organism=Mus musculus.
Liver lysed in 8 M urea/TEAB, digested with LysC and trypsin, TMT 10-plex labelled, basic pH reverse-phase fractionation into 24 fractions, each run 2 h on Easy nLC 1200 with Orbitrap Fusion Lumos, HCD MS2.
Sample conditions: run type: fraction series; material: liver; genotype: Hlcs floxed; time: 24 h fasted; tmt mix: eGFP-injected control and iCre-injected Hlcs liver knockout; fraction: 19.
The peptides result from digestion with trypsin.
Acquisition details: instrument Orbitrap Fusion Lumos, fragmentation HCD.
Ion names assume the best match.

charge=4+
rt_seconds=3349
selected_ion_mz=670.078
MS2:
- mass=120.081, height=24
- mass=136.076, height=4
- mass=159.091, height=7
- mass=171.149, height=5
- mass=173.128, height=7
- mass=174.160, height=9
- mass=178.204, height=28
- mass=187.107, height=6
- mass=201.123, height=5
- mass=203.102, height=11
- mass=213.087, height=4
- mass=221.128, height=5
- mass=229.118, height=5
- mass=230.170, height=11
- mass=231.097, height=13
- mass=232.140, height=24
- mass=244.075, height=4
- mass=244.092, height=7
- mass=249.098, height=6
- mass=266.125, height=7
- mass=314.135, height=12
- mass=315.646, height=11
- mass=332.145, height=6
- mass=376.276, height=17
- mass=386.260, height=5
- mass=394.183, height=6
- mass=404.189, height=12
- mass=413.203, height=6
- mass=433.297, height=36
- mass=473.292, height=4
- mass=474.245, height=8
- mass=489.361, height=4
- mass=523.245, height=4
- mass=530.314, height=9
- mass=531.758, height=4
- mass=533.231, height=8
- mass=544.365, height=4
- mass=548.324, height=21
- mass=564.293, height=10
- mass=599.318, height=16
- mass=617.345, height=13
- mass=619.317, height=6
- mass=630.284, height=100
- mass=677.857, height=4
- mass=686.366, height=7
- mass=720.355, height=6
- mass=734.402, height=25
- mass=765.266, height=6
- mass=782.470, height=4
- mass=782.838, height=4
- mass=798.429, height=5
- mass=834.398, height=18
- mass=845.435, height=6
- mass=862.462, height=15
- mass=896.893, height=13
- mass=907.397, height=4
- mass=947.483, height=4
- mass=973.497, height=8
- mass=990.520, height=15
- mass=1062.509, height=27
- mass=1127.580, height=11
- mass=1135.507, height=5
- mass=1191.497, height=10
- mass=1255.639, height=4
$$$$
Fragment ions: 376.276: y1 +K(tmt), 433.297: y2 +G, 548.324: y3 +D, 734.402: y4 +W, 862.462: y5 +Q, 990.520: y6 +Q, 1127.580: y7 +H, 564.293: y7++, 1255.639: y8 +Q, 677.857: y9++ +V, 798.429: y12++ +GAL, 231.097: b2 +TE, 332.145: b3 +T, 530.314: y3-H2O, 845.435: y5-NH3, 973.497: y6-NH3, 619.317: y8-H2O++, 213.087: b2-H2O, 314.135: b3-H2O, 413.203: b4-H2O, 203.102: a2, 244.092: internal DGA, 394.183: internal QHQ, 120.081: Imm-F, 159.091: Imm-W, 230.170: tag ion
Sequence: TETVC(cam)TFQDGALVQHQQWDGK(tmt) (very high)
Elemental formula: C113[13C]4H178N31[15N]O38S
Intensity explained: 42%
Cleavages seen: 12 of 20
Species: Mus musculus
Order not fixed by the main ion series: T1-E2, V4-D9, G10-L12